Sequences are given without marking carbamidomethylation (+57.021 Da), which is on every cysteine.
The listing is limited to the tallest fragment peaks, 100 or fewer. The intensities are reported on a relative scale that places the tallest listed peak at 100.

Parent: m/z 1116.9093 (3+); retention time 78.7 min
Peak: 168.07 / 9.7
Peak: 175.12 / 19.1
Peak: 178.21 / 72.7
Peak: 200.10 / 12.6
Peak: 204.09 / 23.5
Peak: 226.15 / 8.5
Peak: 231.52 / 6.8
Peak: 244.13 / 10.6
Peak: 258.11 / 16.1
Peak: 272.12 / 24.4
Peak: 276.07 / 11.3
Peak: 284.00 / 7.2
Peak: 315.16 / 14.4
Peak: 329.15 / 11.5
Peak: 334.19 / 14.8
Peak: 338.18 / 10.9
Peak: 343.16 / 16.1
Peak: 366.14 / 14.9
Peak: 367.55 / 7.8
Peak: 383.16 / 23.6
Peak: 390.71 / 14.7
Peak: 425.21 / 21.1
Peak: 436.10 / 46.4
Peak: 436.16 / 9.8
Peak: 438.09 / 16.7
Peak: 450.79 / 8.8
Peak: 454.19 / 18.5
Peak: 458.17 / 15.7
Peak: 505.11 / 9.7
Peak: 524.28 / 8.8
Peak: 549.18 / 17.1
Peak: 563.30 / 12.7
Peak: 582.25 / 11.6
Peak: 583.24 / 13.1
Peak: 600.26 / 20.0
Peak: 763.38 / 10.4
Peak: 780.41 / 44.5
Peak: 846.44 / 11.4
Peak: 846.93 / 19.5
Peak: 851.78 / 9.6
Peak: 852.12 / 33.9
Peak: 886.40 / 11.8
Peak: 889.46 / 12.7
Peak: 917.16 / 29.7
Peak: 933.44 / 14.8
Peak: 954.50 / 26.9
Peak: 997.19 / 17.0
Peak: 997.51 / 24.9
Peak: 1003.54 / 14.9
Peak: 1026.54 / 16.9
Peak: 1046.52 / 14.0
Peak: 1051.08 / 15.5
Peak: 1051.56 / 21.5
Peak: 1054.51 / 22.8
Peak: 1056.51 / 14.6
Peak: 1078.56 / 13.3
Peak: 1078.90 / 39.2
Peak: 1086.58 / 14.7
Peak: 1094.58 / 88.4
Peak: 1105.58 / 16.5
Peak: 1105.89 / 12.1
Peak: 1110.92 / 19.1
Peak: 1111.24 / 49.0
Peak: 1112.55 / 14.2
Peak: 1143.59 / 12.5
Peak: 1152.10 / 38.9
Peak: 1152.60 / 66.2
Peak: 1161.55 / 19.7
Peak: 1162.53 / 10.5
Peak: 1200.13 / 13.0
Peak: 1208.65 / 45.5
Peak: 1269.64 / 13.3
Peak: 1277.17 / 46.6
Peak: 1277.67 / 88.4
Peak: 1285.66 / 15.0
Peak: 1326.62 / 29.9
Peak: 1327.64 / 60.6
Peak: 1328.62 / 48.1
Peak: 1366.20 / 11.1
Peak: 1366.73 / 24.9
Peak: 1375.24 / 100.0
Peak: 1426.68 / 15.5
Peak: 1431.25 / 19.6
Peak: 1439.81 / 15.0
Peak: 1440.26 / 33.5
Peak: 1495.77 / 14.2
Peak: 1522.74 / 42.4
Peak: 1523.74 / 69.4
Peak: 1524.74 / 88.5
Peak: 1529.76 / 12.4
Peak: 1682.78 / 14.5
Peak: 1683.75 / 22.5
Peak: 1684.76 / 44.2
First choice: N(deam)GVAQEPVHLDSPAIKHQFLLTGDTQGRYR
Confidence in the match: 0.85
Lower-ranked matches: none in contention
Mods: deamidation on N1
Error: +1.5 ppm
Cleavages seen: 14 of 29
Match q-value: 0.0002
Observed mass: 3347.706 Da
Order taken from the database: G2-V3, Q5-E6, P7-V8, P13-I15, H17-D24, T25-R28
Annotated peaks: 175.12 = y1; 244.13 = a3; 272.12 = b3; 315.16 = a4; 329.15 = internal AQE; 334.19 = internal PVH; 338.18 = y2; 343.16 = b4; 390.71 = y6(2+); 454.19 = b5-NH3; 582.25 = b6-H2O; 583.24 = b6-NH3; 600.26 = b6; 763.38 = y6-NH3; 780.41 = y6; 846.44 = y14(2+); 889.46 = b17-NH3(2+); 933.44 = b9; 1026.54 = y27(3+); 1046.52 = b10; 1051.08 = y18(2+); 1078.56 = y29(3+); 1078.90 = y29(3+)+i; 1094.58 = y19(2+); 1110.92 = precursor-H2O(3+); 1111.24 = precursor-NH3(3+); 1143.59 = y20-NH3(2+); 1152.10 = y20(2+); 1152.60 = y20(2+)+i; 1161.55 = b11; 1200.13 = y21-NH3(2+); 1208.65 = y21(2+); 1277.17 = y22(2+); 1277.67 = y22(2+)+i; 1327.64 = b13-H2O; 1328.62 = b13-NH3; 1366.20 = y24-H2O(2+); 1366.73 = y24-NH3(2+); 1375.24 = y24(2+); 1431.25 = y25-NH3(2+); 1529.76 = b15

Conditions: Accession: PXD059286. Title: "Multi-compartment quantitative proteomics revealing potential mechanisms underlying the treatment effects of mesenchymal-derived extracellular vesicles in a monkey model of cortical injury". Sample origin: Macaca mulatta. Sample conditions: material: depleted plasma; health: cortical injury of primary motor cortex; time: 14 days after injury (before second infusion). Digestion protease: trypsin. Fragmentation: HCD; instrument: Orbitrap Fusion Lumos.